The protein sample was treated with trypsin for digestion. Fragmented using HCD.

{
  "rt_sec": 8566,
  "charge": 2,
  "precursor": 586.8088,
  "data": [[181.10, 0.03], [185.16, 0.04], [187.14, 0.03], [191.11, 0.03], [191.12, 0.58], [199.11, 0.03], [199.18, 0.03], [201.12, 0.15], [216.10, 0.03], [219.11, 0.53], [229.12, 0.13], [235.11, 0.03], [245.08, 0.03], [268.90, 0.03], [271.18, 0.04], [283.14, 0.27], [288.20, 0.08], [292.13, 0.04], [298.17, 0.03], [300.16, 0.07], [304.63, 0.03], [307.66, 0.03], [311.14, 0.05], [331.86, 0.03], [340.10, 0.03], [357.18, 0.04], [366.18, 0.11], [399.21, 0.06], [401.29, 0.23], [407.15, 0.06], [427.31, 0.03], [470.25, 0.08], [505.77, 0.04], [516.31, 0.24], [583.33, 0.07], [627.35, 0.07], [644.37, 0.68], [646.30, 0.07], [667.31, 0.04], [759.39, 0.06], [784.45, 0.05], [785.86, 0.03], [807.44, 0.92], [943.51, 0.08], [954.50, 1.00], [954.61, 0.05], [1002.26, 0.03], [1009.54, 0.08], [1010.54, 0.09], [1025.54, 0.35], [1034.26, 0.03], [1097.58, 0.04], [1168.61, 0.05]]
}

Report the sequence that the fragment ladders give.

The neutral mass of the precursor (m/z 586.8088, 2+) is 1171.603 Da.

y ladder (C-terminus first), start = water + proton (19.018):
y2 288.20: +269.18 = maybe L/I + R; order not shown
y3 401.29: +113.09 = L/I
y4 516.31: +115.02 = D
y5 644.37: +128.06 = Q
y6 807.44: +163.07 = Y
y7 954.50: +147.06 = F
y8 1025.54: +71.04 = A
MH+ exceeds the last y ion by 147.07, corresponding to F

b series, N-terminal end first, starting from the mass of a proton (1.007):
b2 219.11: +218.10 = maybe A + F; order not shown
b3 366.18: +147.07 = F

Putting the steps together: FAFYQDL<269.18>. This is not a full sequence. Read L as L or I.

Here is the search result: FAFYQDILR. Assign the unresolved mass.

Gap 269.18 -> LR (269.185)
Its calculated mass is 1171.603 Da, and the precursor gives 1171.603.

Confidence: 0.99
Peak identities: 288.20 y2 | 401.29 y3 | 516.31 y4 | 644.37 y5 | 807.44 y6 | 954.50 y7 | 1025.54 y8 | 219.11 b2 | 366.18 b3 | 271.18 y2-17 | 627.35 y5-17 | 191.12 a2 | 201.12 int. DI-28 | 229.12 int. DI | 283.14 int. FY-28 | 292.13 int. YQ | 311.14 int. FY | 357.18 int. QDI | 407.15 int. YQD